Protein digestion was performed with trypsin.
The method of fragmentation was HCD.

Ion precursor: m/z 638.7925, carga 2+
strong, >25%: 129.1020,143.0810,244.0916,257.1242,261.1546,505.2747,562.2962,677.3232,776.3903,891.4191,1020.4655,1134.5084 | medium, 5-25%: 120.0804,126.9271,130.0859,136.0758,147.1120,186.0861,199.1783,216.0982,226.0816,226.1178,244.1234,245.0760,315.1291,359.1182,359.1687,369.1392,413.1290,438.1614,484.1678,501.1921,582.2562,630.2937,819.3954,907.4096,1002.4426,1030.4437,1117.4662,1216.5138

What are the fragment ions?
y1 147.1120, y2 261.1546, y4 505.2747, y5 562.2962, y6 677.3232, y7 776.3903, y8 891.4191, y9 1020.4655, y10 1134.5084, b2 143.0810, b3 257.1242, b5 501.1921, y1-H2O 129.1020, y1-NH3 130.0859, y9-H2O 1002.4426, y10-NH3 1117.4662, b4-NH3 369.1392, b5-NH3 484.1678, internal AN 186.0861, internal NE-CO 216.0982, internal NE-H2O 226.0816, internal NE 244.0916, internal ED 245.0760, internal ANE 315.1291, internal NED 359.1182, internal PFN 359.1687, imm. F 120.0804

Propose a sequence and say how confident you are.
{"AANEDVDGPFNK": "99%"}

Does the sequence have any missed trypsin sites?
Missed sites: 0.

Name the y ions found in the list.
y1, y2, y4, y5, y6, y7, y8, y9 and y10.

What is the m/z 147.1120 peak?
m/z 147.1120 is assigned as y1, that is, the last residue (K), charge 1+.